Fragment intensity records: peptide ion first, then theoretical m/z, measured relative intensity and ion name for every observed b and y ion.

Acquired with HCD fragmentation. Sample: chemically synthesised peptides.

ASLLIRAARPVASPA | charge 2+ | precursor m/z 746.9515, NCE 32
187.108/999 y2
272.160/223 b3
274.140/281 y3
385.245/308 b4
476.806/105 b9²⁺
541.298/177 y6
554.833/74 y11²⁺
610.385/188 b12²⁺
653.901/509 b13²⁺
702.428/79 b14²⁺
711.433/961 y14²⁺
768.436/121 y8
796.504/104 b8
839.473/348 y9
952.605/119 b9

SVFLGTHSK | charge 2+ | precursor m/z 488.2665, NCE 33
147.113/105 y1
187.108/513 b2
234.145/108 y2
321.682/23 y6²⁺
334.176/226 b3
371.204/265 y3
395.216/134 y7²⁺
444.751/16 y8²⁺
447.260/8 b4
472.251/108 y4
529.273/972 y5
642.357/629 y6
789.425/999 y7
888.494/11 y8

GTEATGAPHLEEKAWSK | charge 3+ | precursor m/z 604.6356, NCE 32
147.113/519 y1
159.076/391 b2
234.145/271 y2
288.119/129 b3
359.156/76 b4
420.224/201 y3
460.204/55 b5
468.233/48 b10²⁺
491.261/152 y4
564.296/212 y9²⁺
612.822/999 y10²⁺
648.341/184 y11²⁺
676.852/629 y12²⁺
696.841/41 b14²⁺
727.375/855 y13²⁺
748.399/68 y6
762.894/523 y14²⁺
827.415/233 y15²⁺
833.397/95 b16²⁺
877.441/159 y7
990.525/155 y8
1127.584/53 y9
1224.637/160 y10

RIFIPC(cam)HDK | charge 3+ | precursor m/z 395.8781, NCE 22
147.113/21 y1
200.103/5 y3²⁺
209.134/18 b3²⁺
262.140/21 y2
265.676/4 b4²⁺
270.192/83 b2
314.202/7 b5²⁺
328.645/539 y5²⁺
385.187/10 y6²⁺
399.199/95 y3
417.261/999 b3
462.747/7 b7²⁺
520.261/48 b8²⁺
530.345/392 b4
559.229/122 y4
627.398/1 b5
656.282/841 y5
769.366/6 y6
787.428/11 b6
916.435/2 y7

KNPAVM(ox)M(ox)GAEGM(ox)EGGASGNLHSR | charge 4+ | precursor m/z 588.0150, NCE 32
175.119/263 y1
200.109/89 y3²⁺
243.145/339 b2
256.651/35 y4²⁺
262.151/637 y2
313.672/39 y5²⁺
329.173/735 b6²⁺
342.183/209 y6²⁺
385.699/519 y7²⁺
399.210/937 y3
402.691/460 b7²⁺
411.188/93 y12³⁺
411.235/277 b4
421.217/308 y8²⁺
430.195/42 y13³⁺
431.202/567 b8²⁺
449.728/316 y9²⁺
466.720/190 b9²⁺
473.209/47 y14³⁺
478.239/897 y10²⁺
510.303/999 b5
512.294/300 y4
531.241/84 b10²⁺
542.760/572 y11²⁺
559.752/110 b11²⁺
613.919/114 y18³⁺
616.278/253 y12²⁺
626.337/200 y5
633.270/64 b12²⁺
644.789/722 y13²⁺
657.339/412 b6
683.358/745 y6
709.310/607 y14²⁺
744.828/181 y15²⁺
770.390/984 y7
773.339/310 y16²⁺
804.374/68 b7
841.427/261 y8
846.857/173 y17²⁺
861.396/233 b8
898.449/343 y9
932.433/169 b9
955.470/549 y10
1061.475/77 b10
1084.513/213 y11